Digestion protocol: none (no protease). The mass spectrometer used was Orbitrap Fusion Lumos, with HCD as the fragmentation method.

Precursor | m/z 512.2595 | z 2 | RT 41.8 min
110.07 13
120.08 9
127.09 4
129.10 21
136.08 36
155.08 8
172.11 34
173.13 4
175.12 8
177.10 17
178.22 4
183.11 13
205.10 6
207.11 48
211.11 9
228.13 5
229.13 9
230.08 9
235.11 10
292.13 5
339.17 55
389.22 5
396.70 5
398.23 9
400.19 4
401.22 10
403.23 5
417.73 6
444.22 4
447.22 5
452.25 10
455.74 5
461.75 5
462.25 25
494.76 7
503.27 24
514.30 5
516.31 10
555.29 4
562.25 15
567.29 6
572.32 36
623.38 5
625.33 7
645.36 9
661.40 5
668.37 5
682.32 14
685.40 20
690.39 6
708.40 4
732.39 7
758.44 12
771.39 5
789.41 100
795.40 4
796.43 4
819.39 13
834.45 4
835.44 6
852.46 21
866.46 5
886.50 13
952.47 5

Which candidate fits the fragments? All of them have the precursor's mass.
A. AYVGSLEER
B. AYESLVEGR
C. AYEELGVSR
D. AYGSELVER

Option: D; peptide: AYGSELVER. b and y ions with a match: 4 for A, 4 for B, 4 for C and 9 for D.

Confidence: 99%
Assigned peaks: 136.08 Y immonium, 175.12 y(1), 207.11 a(2), 235.11 b(2), 292.13 b(3), 403.23 y(3), 516.31 y(4), 645.36 y(5), 732.39 y(6), 771.39 y(7)-18, 789.41 y(7), 952.47 y(8)